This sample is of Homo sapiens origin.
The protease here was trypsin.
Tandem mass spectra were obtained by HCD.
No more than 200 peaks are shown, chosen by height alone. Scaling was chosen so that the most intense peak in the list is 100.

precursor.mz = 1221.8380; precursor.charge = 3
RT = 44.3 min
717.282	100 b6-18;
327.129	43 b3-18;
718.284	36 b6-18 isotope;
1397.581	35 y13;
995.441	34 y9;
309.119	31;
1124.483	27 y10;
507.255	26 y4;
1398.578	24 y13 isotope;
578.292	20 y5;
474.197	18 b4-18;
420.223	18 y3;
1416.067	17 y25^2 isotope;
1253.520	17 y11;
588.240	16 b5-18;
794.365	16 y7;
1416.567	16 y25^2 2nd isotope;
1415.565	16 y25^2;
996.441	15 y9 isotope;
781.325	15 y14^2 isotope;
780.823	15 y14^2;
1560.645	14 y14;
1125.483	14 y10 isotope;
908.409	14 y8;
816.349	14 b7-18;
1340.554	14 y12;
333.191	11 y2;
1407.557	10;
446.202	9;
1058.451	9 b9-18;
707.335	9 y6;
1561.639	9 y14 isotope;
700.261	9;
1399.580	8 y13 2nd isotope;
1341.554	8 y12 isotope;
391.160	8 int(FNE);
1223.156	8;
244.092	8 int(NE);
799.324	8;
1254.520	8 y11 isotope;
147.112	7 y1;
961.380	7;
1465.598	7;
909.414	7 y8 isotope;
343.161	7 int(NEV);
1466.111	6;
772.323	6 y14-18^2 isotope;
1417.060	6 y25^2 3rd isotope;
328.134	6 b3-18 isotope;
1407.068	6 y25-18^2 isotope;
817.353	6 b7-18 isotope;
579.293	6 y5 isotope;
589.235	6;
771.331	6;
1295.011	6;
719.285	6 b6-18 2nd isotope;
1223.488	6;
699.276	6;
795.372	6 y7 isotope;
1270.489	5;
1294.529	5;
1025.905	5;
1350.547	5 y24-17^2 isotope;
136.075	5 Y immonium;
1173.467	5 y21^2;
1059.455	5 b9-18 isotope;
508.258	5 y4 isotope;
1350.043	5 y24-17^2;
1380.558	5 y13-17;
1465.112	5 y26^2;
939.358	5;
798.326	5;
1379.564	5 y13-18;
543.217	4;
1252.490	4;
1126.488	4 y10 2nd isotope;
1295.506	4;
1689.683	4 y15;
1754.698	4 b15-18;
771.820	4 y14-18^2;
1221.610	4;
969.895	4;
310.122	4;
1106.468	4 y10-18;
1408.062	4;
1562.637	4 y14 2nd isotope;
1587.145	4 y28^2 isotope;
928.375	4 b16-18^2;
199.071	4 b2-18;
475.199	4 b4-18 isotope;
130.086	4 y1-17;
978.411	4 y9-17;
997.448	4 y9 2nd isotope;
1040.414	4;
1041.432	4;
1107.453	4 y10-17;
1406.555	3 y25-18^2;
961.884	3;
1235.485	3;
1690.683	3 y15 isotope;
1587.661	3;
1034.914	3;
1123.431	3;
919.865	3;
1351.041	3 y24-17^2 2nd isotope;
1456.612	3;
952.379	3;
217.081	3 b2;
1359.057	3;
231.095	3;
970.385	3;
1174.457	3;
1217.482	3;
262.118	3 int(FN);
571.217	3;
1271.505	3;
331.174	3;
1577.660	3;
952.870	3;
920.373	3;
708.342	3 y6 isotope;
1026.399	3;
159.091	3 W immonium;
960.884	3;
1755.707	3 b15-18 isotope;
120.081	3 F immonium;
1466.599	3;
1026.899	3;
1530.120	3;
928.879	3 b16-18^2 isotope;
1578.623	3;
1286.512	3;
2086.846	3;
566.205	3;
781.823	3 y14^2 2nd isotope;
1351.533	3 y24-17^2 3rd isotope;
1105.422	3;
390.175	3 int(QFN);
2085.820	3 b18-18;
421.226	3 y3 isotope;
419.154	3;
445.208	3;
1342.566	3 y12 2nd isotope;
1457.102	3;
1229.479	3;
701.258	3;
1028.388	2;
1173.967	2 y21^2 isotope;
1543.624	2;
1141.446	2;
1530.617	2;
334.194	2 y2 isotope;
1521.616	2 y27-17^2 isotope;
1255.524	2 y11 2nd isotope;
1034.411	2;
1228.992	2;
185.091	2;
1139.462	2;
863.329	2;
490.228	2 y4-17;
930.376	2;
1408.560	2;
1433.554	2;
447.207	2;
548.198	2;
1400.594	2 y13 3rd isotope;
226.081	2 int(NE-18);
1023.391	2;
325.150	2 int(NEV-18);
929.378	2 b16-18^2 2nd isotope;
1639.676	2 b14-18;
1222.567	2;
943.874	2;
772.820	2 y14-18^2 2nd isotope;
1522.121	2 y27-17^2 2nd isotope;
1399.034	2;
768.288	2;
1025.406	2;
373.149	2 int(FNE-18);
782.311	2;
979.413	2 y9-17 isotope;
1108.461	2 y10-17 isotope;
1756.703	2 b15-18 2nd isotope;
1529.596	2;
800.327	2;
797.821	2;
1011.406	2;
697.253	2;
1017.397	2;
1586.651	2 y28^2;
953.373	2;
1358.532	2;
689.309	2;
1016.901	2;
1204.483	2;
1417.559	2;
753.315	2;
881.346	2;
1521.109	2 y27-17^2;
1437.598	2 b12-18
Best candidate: Q[Deamidated]SQFNEVNQNQHDSDTTEYGSEESNSEASSWK
How sure: highly likely
Mods: deamidation on Q1; Elemental formula: C149H215N43O66; Monoisotopic mass: 3662.4789 Da; Precursor error: +3.6 ppm; Bond coverage: 20 of 31; Order taken from the database: Q1-S2, Q3-F4, N5-E6, N8-Q11, H12-T17